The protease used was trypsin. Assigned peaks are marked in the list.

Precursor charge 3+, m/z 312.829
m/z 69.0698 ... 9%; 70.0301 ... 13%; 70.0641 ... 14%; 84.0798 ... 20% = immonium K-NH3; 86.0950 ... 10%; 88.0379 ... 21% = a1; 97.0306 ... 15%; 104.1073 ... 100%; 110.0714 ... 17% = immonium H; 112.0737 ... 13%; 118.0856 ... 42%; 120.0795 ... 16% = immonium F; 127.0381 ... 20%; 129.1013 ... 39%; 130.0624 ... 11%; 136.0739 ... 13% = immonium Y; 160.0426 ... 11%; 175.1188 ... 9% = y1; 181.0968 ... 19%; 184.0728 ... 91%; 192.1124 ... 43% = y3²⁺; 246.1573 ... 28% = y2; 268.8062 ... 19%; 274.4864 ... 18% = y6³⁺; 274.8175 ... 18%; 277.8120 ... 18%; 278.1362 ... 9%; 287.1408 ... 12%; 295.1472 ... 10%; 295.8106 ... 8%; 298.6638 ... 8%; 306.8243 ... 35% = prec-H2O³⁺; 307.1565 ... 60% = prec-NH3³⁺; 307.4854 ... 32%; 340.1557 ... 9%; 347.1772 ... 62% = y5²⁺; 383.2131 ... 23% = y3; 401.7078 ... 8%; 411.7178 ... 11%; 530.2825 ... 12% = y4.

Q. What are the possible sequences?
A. DKYFHAR
ID confidence: near certain